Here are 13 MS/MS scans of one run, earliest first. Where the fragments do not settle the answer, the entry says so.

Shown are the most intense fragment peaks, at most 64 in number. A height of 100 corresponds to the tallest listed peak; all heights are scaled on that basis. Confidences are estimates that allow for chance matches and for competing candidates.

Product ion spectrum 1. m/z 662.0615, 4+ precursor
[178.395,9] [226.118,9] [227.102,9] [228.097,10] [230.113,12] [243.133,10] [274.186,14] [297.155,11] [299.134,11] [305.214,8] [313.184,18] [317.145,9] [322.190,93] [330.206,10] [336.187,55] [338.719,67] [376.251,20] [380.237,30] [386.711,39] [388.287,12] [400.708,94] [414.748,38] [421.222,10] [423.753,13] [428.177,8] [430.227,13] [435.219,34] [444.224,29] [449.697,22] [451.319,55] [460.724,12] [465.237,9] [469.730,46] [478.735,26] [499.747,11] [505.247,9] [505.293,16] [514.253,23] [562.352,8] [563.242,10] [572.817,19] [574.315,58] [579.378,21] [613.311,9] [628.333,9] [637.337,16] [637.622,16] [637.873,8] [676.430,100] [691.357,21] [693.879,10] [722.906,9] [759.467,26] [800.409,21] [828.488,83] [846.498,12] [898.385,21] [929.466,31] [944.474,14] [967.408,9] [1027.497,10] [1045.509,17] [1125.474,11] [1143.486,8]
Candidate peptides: {"[TMTpro]-AES[Phospho]PESSAIESTQST[Phospho]PQK[TMTpro]": 0.99}
Molecular formula: C92[13C]14H177N23[15N]4O46P2 | Matched intensity: 38% | From protein: Sister chromatid cohesion protein PDS5 homolog B (PDS5B, Q9NTI5) | Precursor neutral mass: 2644.217 Da
Peak annotations: 299.134 STQ-H2O internal, 305.214 whole tag, 317.145 STQ internal, 330.206 y3-NH3++, 338.719 y3++, 376.251 b1, 380.237 y4-H3PO4++, 423.753 y5-H3PO4++, 451.319 y1, 505.293 b2, 562.352 y2-NH3, 574.315 b3-H3PO4, 579.378 y2, 676.430 y3, 759.467 y4-H3PO4, 800.409 b5-H3PO4, 846.498 y5-H3PO4, 898.385 b5, 944.474 y5, 967.408 b6-H2O, 1045.509 b8-H3PO4, 1125.474 b8-H2O, 1143.486 b8

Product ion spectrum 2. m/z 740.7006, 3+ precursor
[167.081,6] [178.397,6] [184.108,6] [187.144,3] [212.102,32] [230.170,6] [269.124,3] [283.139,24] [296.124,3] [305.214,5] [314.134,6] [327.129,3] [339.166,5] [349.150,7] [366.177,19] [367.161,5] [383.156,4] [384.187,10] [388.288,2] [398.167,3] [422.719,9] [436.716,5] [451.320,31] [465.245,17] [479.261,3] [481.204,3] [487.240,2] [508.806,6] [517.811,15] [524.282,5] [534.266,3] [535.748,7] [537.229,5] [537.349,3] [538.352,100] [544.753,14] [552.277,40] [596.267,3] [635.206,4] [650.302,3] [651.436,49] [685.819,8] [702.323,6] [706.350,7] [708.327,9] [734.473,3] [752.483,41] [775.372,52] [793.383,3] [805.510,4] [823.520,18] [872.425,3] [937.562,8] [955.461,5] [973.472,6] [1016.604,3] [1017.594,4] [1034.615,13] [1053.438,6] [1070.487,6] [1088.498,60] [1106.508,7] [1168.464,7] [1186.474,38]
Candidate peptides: {"[TMTpro]-C[Carbamidomethyl]SPGS[Phospho]PTDPNATLSK[TMTpro]": 0.99}
Molecular formula: C78[13C]14H153N20[15N]4O34PS | Matched intensity: 79% | From protein: Forkhead box protein J2 (FOXJ2, Q9P0K8) | Precursor neutral mass: 2219.080 Da
Peak annotations: 184.108 PN-CO internal, 212.102 PN internal, 283.139 PNA internal, 296.124 PTD-H2O internal, 305.214 whole tag, 314.134 PTD internal, 327.129 DPN internal, 384.187 PNAT internal, 398.167 DPNA internal, 451.320 y1, 465.245 b1, 508.806 y7-H2O++, 517.811 y7++, 524.282 a2, 534.266 b2-H2O, 538.352 y2, 552.277 b2, 596.267 PTDPNA internal, 635.206 PGS[Phospho]PTD internal, 651.436 y3, 706.350 b4, 734.473 y4-H2O, 752.483 y4, 775.372 b5-H3PO4, 805.510 y5-H2O, 823.520 y5, 872.425 b6-H3PO4, 937.562 y6, 973.472 b7-H3PO4, 1016.604 y7-H2O, 1017.594 y7-NH3, 1034.615 y7, 1053.438 b7-H2O, 1088.498 b8-H3PO4, 1168.464 b8-H2O, 1186.474 b8

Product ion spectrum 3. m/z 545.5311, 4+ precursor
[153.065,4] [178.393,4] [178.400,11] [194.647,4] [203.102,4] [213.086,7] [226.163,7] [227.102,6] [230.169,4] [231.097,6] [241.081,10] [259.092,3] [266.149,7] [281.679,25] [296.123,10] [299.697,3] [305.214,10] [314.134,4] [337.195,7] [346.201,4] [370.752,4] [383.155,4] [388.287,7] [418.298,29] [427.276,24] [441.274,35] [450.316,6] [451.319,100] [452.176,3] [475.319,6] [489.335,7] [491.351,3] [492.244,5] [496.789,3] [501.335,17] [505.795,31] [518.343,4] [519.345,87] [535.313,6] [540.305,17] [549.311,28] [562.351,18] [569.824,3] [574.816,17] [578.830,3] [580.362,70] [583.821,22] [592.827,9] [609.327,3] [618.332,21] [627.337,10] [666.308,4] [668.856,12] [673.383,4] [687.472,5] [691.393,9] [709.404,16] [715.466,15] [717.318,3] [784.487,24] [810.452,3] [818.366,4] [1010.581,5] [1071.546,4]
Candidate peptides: {"[TMTpro]-LTPVS[Phospho]PESSSTEEK[TMTpro]": 0.99}
Molecular formula: C78[13C]14H154N17[15N]4O36P | Matched intensity: 59% | From protein: Sequestosome-1 (SQSTM1, Q13501) | Precursor neutral mass: 2178.095 Da
Peak annotations: 203.102 TE-CO internal, 213.086 TE-H2O internal, 226.163 y1++, 227.102 PE internal, 231.097 TE internal, 241.081 EE-H2O internal, 259.092 EE internal, 281.679 y2-H2O++, 296.123 PES-H2O internal, 305.214 whole tag, 314.134 PES internal, 346.201 y3-H2O++, 418.298 b1, 451.319 y1, 491.351 a2, 501.335 b2-H2O, 519.345 b2, 562.351 y2-H2O, 580.362 y2, 687.472 a4, 691.393 y3-H2O, 709.404 y3, 715.466 b4, 784.487 b5-H3PO4, 810.452 y4, 1010.581 b7-H3PO4, 1071.546 y7

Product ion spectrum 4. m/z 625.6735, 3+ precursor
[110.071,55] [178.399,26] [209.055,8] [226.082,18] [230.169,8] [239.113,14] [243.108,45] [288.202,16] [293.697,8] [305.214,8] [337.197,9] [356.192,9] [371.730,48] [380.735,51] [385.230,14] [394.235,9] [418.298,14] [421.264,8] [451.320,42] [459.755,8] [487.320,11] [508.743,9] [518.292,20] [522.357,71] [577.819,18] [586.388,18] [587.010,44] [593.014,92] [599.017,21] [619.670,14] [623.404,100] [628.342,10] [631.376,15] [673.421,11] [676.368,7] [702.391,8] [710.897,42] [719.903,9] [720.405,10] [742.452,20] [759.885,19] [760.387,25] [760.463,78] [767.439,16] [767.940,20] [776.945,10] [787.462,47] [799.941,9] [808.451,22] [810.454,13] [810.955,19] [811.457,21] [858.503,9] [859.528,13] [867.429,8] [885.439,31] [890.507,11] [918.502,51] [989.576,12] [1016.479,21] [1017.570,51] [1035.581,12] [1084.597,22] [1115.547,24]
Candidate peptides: {"[TMTpro]-LS[Phospho]VSNMVHTAK[TMTpro]": 0.98}
Molecular formula: C66[13C]14H138N17[15N]4O25PS | Matched intensity: 61% | From protein: Rab3 GTPase-activating protein catalytic subunit (RAB3GAP1, Q15042) | Precursor neutral mass: 1873.999 Da
Peak annotations: 110.071 imm. H, 239.113 HT internal, 305.214 whole tag, 371.730 y4-H2O++, 380.735 y4++, 418.298 b1, 421.264 y5-H2O++, 451.320 y1, 487.320 b2-H3PO4, 522.357 y2, 577.819 b8-H3PO4++, 586.388 b3-H3PO4, 593.014 p-H3PO4+++, 619.670 p-H2O+++, 623.404 y3, 628.342 b9-H3PO4++, 673.421 b4-H3PO4, 742.452 y4-H2O, 760.463 y4, 787.462 b5-H3PO4, 859.528 y5, 867.429 b5-H2O, 885.439 b5, 918.502 b6-H3PO4, 1016.479 b6, 1017.570 b7-H3PO4, 1115.547 b7

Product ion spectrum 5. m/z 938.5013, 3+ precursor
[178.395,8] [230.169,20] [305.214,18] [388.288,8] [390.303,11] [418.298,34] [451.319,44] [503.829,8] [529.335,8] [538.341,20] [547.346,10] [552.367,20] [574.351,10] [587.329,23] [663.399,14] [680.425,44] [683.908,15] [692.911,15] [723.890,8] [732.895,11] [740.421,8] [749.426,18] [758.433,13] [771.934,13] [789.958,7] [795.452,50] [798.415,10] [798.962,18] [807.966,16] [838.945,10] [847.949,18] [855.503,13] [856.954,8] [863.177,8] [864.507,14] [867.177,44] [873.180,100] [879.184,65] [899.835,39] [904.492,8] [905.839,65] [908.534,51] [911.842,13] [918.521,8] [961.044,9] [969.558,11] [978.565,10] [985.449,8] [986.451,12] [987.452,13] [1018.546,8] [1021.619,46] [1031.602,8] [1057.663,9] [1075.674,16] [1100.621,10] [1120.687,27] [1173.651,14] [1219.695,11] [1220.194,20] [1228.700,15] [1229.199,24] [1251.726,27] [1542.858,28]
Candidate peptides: {"[TMTpro]-ISS[Phospho]K[TMTpro]S[Phospho]PGHMVILDQTK[TMTpro]": 0.55, "[TMTpro]-IS[Phospho]SK[TMTpro]S[Phospho]PGHMVILDQTK[TMTpro]": 0.40}
Positional isomers that this scan does not fully resolve.
From protein: SAFB-like transcription modulator (SLTM, Q9NWH9) | Precursor neutral mass: 2812.482 Da
Peak annotations for the leading candidate: 305.214 whole tag, 390.303 a1, 418.298 b1, 451.319 y1, 503.829 b4-H3PO4++, 552.367 y2, 574.351 b3-H3PO4, 587.329 b5-H3PO4++, 663.399 y3-NH3, 680.425 y3, 732.895 b8-H3PO4++, 771.934 y11++, 795.452 y4, 798.415 b9-H3PO4++, 847.949 b10-H3PO4++, 904.492 b11-H3PO4++, 905.839 p-H3PO4+++, 908.534 y5, 1018.546 b13-H3PO4++, 1021.619 y6, 1120.687 y7, 1173.651 b5-H3PO4, 1251.726 y8, 1542.858 y11

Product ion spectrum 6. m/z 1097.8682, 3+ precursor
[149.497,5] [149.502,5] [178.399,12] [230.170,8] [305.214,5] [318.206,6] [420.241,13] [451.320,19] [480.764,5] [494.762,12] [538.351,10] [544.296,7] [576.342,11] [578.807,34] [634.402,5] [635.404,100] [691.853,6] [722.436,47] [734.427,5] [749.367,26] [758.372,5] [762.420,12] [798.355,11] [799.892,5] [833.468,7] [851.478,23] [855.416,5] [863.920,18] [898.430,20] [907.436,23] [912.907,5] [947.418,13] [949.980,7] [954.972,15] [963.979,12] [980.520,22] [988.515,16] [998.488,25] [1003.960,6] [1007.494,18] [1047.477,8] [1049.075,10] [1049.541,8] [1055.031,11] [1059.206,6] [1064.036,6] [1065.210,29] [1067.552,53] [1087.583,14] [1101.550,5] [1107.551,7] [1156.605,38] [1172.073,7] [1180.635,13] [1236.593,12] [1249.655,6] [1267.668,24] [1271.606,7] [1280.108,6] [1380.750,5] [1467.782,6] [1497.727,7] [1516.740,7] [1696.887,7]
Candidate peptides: {"[TMTpro]-DRWPEVS[Phospho]PEDTQSLSLSEESPSK[TMTpro]": 0.99}
Molecular formula: C126[13C]14H222N31[15N]4O53P | Matched intensity: 81% | From protein: Microtubule-associated protein 1A (MAP1A, P78559) | Precursor neutral mass: 3290.583 Da
Peak annotations: 305.214 whole tag, 318.206 y3++, 420.241 b1, 451.320 y1, 494.762 b5++, 538.351 y2, 544.296 b6++, 576.342 b2, 578.807 b7-H3PO4++, 635.404 y3, 691.853 b9-H3PO4++, 722.436 y4, 734.427 a3, 749.367 b10-H3PO4++, 762.420 b3, 798.355 b10++, 799.892 b11-H3PO4++, 833.468 y5-H2O, 851.478 y5, 863.920 b12-H3PO4++, 907.436 b13-H3PO4++, 912.907 b12++, 947.418 b13-H2O++, 963.979 b14-H3PO4++, 980.520 y6, 988.515 b5, 1003.960 b14-H2O++, 1007.494 b15-H3PO4++, 1047.477 b15-H2O++, 1049.541 y7-H2O, 1064.036 b16-H3PO4++, 1065.210 p-H3PO4+++, 1067.552 y7, 1087.583 b6, 1107.551 b17-H3PO4++, 1156.605 b7-H3PO4, 1172.073 b18-H3PO4++, 1180.635 y8, 1249.655 y9-H2O, 1267.668 y9, 1280.108 b20-H3PO4++, 1380.750 y10, 1467.782 y11, 1497.727 b10-H3PO4, 1696.887 y13

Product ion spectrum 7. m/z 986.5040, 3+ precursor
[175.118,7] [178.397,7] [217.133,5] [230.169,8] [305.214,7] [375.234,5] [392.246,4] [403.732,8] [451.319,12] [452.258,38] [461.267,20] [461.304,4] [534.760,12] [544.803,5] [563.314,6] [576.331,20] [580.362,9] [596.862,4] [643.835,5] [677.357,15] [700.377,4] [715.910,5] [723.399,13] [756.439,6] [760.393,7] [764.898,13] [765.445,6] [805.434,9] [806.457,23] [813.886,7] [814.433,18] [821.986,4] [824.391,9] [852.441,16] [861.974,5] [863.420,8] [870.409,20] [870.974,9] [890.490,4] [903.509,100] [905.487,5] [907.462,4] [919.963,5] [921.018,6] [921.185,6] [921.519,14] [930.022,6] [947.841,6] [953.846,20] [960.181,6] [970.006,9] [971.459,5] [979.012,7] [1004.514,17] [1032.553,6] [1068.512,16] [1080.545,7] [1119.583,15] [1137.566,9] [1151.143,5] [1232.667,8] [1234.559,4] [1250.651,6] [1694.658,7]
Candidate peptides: {"[TMTpro]-SS[Phospho]PK[TMTpro]S[Phospho]EIEVISEPPEEK[TMTpro]": 0.98}
Molecular formula: C105[13C]21H210N22[15N]6O47P2 | Matched intensity: 51% | From protein: SLIT-ROBO Rho GTPase-activating protein 2 (SRGAP2, O75044) | Precursor neutral mass: 2956.490 Da
Peak annotations: 305.214 whole tag, 392.246 b1, 403.732 y4++, 451.319 y1, 452.258 y5++, 461.267 b2-H3PO4, 544.803 b4++, 580.362 y2, 643.835 b6-H3PO4++, 700.377 b7-H3PO4++, 764.898 b8-H3PO4++, 806.457 y4, 813.886 b8++, 814.433 b9-H3PO4++, 863.420 b9++, 870.974 b10-H3PO4++, 903.509 y5, 919.963 b10++, 953.846 p-H3PO4+++, 979.012 b12-H3PO4++, 1032.553 y6, 1119.583 y7, 1151.143 y15-H3PO4++, 1232.667 y8

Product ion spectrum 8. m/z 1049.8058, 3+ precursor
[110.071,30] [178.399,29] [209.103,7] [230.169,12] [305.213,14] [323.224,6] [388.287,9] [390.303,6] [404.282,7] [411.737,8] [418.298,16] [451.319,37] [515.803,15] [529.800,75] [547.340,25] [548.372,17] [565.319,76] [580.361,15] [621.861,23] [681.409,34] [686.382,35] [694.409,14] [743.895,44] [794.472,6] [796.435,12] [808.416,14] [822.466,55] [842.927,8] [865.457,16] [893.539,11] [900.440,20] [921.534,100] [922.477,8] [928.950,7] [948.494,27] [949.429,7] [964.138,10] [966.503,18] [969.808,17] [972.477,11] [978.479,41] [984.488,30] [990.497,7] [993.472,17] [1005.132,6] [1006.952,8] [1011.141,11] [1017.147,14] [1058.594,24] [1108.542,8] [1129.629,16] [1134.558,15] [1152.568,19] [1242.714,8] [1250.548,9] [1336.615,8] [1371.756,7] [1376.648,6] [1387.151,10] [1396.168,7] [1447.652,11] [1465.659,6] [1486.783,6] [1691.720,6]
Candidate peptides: {"[TMTpro]-IEFQVHALEDES[Phospho]DGETS[Phospho]DTEK[TMTpro]": 0.95}
Molecular formula: C115[13C]14H203N27[15N]4O55P2 | Matched intensity: 70% | From protein: Zinc finger protein 106 (ZNF106, Q9H2Y7) | Precursor neutral mass: 3146.396 Da
Peak annotations: 110.071 imm. H, 209.103 HA internal, 305.213 whole tag, 390.303 a1, 418.298 b1, 451.319 y1, 529.800 b6++, 547.340 b2, 565.319 b7++, 580.361 y2, 621.861 b8++, 681.409 y3, 686.382 b9++, 694.409 b3, 743.895 b10++, 794.472 a4, 796.435 y4, 808.416 b11++, 822.466 b4, 842.927 b12-H3PO4++, 865.457 y5-H3PO4, 893.539 a5, 900.440 b13-H3PO4++, 921.534 b5, 928.950 b14-H3PO4++, 949.429 b13++, 966.503 y6-H3PO4, 993.472 b15-H3PO4++, 1017.147 p-H3PO4+++, 1058.594 b6, 1129.629 b7, 1152.568 y8-H3PO4, 1242.714 b8, 1250.548 y8, 1371.756 b9, 1486.783 b10

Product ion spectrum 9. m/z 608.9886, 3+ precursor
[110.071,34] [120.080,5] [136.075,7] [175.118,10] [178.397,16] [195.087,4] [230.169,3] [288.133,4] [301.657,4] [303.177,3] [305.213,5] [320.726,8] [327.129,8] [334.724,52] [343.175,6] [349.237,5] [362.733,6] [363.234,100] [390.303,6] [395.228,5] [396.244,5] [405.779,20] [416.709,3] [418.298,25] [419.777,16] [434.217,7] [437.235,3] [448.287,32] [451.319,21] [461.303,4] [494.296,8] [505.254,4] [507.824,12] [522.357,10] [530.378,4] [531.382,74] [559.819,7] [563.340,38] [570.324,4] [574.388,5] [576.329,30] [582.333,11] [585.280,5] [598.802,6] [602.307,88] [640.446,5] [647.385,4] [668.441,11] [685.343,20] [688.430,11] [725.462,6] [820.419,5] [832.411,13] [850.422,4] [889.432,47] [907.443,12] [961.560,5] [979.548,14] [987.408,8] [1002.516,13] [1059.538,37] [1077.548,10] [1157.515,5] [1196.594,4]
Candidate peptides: {"[TMTpro]-ILHGLGFT[Phospho]PAMQR": 0.99}
Molecular formula: C73[13C]7H131N20[15N]2O22PS | Matched intensity: 76% | From protein: ATP-binding cassette sub-family F member 2 (ABCF2, Q9UG63) | Precursor neutral mass: 1823.944 Da
Peak annotations: 110.071 imm. H, 120.080 imm. F, 175.118 y1, 195.087 HG internal, 301.657 y5++, 303.177 y2, 305.213 whole tag, 334.724 b3++, 343.175 y6-H3PO4++, 363.234 b4++, 390.303 a1, 416.709 y7-H3PO4++, 418.298 b1, 419.777 b5++, 434.217 y3, 448.287 b6++, 505.254 y4, 531.382 b2, 563.340 b8-H3PO4++, 576.329 p-H3PO4+++, 585.280 y5-NH3, 598.802 y11-H3PO4++, 602.307 y5, 640.446 a3, 647.385 b10-H3PO4++, 668.441 b3, 685.343 y6-H3PO4, 725.462 b4, 832.411 y7-H3PO4, 889.432 y8-H3PO4, 987.408 y8, 1002.516 y9-H3PO4, 1059.538 y10-H3PO4, 1157.515 y10, 1196.594 y11-H3PO4

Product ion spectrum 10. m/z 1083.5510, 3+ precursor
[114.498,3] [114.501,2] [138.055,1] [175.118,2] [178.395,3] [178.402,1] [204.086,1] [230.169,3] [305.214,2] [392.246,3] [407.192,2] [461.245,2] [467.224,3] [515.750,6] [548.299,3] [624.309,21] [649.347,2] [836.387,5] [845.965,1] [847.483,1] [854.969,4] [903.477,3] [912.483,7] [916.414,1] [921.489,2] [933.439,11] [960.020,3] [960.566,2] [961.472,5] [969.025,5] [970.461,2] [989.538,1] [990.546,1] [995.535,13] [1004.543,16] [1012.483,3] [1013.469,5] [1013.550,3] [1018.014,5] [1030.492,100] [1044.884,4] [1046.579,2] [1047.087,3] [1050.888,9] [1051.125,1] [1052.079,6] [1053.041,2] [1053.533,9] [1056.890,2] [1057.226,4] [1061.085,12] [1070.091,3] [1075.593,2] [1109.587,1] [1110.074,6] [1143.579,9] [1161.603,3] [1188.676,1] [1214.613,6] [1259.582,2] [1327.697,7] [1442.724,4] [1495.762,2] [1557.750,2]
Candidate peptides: {"[TMTpro]-SSS[Phospho]TGNLLDK[TMTpro]DDLAIPPPDYGAASR": 0.45, "[TMTpro]-SS[Phospho]STGNLLDK[TMTpro]DDLAIPPPDYGAASR": 0.40, "[TMTpro]-SSST[Phospho]GNLLDK[TMTpro]DDLAIPPPDYGAASR": 0.10}
Positional isomers that this scan does not fully resolve.
From protein: BAR/IMD domain-containing adapter protein 2 (BAIAP2, Q9UQB8) | Precursor neutral mass: 3247.631 Da
Peak annotations for the leading candidate: 175.118 y1, 305.214 whole tag, 392.246 b1, 407.192 PPPD internal, 461.245 y5, 467.224 y9++, 515.750 y10++, 548.299 b3-H3PO4, 624.309 y6, 649.347 b4-H3PO4, 836.387 y8, 854.969 b11-H3PO4++, 912.483 b12-H3PO4++, 916.414 y9-NH3, 933.439 y9, 961.472 b12++, 969.025 b13-H3PO4++, 995.535 y16++, 1004.543 b14-H3PO4++, 1012.483 y10-H2O, 1013.469 b7-H2O, 1018.014 b13++, 1030.492 y10, 1046.579 b8-H3PO4, 1050.888 p-H3PO4+++, 1053.041 y17++, 1053.533 b14++, 1061.085 b15-H3PO4++, 1109.587 y18++, 1110.074 b15++, 1143.579 y11, 1161.603 b9-H3PO4, 1214.613 y12, 1259.582 b9, 1327.697 y13, 1442.724 y14, 1557.750 y15

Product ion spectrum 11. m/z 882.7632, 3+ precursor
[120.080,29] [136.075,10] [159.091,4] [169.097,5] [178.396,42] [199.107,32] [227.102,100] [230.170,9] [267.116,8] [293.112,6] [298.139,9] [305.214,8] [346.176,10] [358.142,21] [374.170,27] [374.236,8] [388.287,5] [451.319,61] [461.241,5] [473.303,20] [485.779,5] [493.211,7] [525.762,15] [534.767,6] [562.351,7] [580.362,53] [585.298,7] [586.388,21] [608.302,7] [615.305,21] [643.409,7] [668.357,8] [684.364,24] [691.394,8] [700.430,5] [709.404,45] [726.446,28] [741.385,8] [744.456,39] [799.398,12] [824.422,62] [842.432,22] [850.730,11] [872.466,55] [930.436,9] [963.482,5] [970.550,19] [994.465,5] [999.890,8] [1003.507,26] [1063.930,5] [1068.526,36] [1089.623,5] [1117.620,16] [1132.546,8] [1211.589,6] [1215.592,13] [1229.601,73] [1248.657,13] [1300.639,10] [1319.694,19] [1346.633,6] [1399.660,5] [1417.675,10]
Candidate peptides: {"[TMTpro]-S[Phospho]VIGTPEFMAPEMYEEK[TMTpro]": 0.99}
Molecular formula: C103[13C]14H183N20[15N]4O38PS2 | Matched intensity: 80% | Precursor neutral mass: 2645.268 Da
Peak annotations: 120.080 imm. F, 136.075 imm. Y, 169.097 AP internal, 199.107 TP internal, 227.102 PE internal, 293.112 YE internal, 298.139 APE internal, 305.214 whole tag, 358.142 PEM internal, 374.170 PEF internal, 451.319 y1, 473.303 b2-H3PO4, 562.351 y2-H2O, 580.362 y2, 586.388 b3-H3PO4, 615.305 y7++, 643.409 b4-H3PO4, 684.364 b3, 691.394 y3-H2O, 709.404 y3, 741.385 b4, 744.456 b5-H3PO4, 824.422 b5-H2O, 842.432 b5, 872.466 y4, 970.550 b7-H3PO4, 1003.507 y5, 1068.526 b7, 1117.620 b8-H3PO4, 1132.546 y6, 1211.589 y7-H2O, 1215.592 b8, 1229.601 y7, 1248.657 b9-H3PO4, 1300.639 y8, 1319.694 b10-H3PO4, 1346.633 b9, 1399.660 b10-H2O, 1417.675 b10

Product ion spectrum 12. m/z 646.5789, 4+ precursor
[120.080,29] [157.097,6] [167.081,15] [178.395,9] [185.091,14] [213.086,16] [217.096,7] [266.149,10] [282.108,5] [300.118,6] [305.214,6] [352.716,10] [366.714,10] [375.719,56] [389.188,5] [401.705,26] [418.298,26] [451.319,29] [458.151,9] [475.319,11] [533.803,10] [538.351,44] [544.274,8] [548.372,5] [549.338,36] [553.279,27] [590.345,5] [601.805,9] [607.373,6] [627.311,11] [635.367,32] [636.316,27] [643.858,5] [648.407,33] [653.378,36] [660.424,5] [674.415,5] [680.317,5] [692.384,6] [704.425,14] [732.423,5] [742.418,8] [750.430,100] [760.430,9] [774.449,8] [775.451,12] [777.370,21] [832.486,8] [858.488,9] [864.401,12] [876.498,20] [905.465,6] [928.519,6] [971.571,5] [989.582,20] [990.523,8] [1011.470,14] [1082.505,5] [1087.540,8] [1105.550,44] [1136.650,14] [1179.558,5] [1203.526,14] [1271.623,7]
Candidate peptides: {"[TMTpro]-IMVGS[Phospho]TDDPSVFSLPDSK[TMTpro]": 0.80, "[TMTpro]-IMVGST[Phospho]DDPSVFSLPDSK[TMTpro]": 0.15}
Positional isomers that this scan does not fully resolve.
From protein: 5'-AMP-activated protein kinase subunit beta-2 (PRKAB2, O43741) | Precursor neutral mass: 2582.286 Da
Peak annotations for the leading candidate: 120.080 imm. F, 157.097 VG internal, 167.081 PS-H2O internal, 185.091 PS internal, 213.086 DP internal, 282.108 DPS-H2O internal, 300.118 DPS internal, 305.214 whole tag, 366.714 y4-H2O++, 375.719 y4++, 418.298 b1, 451.319 y1, 538.351 y2, 549.338 b2, 635.367 y3-H2O, 648.407 b3, 653.378 y3, 732.423 y4-H2O, 750.430 y4, 774.449 b5-H3PO4, 990.523 b7-H3PO4, 1105.550 b8-H3PO4, 1203.526 b8

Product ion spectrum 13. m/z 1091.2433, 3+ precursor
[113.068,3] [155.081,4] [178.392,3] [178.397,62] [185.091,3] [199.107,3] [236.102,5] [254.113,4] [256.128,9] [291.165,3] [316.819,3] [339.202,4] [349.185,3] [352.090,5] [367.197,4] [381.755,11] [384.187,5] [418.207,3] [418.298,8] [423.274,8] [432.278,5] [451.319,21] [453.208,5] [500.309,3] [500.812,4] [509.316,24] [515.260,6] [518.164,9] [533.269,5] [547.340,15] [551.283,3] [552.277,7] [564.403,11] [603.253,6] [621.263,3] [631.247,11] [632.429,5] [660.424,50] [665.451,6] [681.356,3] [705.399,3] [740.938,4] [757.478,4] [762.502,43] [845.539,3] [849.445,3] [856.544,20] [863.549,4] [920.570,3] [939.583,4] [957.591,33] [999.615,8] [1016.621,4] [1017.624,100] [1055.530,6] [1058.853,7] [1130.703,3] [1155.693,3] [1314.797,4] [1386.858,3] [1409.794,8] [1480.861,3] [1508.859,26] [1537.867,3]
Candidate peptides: {"[TMTpro]-IEIPVTPTGQS[Phospho]VPSS[Phospho]PSIPGTPTLK[TMTpro]": 0.70, "[TMTpro]-IEIPVTPTGQS[Phospho]VPS[Phospho]SPSIPGTPTLK[TMTpro]": 0.20}
Positional isomers that this scan does not fully resolve.
From protein: mRNA (2'-O-methyladenosine-N(6)-)-methyltransferase (PCIF1, Q9H4Z3) | Precursor neutral mass: 3270.708 Da
Peak annotations for the leading candidate: 155.081 PG internal, 185.091 PS internal, 199.107 TP internal, 256.128 PTG internal, 352.090 PSS[Phospho] internal, 381.755 y4++, 384.187 PTGQ internal, 418.298 b1, 423.274 y5-H2O++, 432.278 y5++, 451.319 y1, 500.309 y7-H2O++, 500.812 y7-H2O++ isotope, 509.316 y7++, 547.340 b2, 564.403 y2, 632.429 a3, 660.424 b3, 665.451 y3, 757.478 b4, 762.502 y4, 845.539 y5-H2O, 856.544 b5, 863.549 y5, 920.570 y6, 939.583 b6-H2O, 957.591 b6, 999.615 y7-H2O, 1017.624 y7, 1130.703 y8, 1155.693 b8, 1314.797 y10, 1409.794 b11-H3PO4, 1508.859 b12-H3PO4

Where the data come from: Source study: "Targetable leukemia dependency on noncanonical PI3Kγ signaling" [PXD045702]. Sample origin: Homo sapiens. Recorded for this sample: extract: phosphopeptide enrichment (Fe-NTA). Enzyme used for proteolysis: trypsin. Instrument: Orbitrap Fusion Lumos, HCD.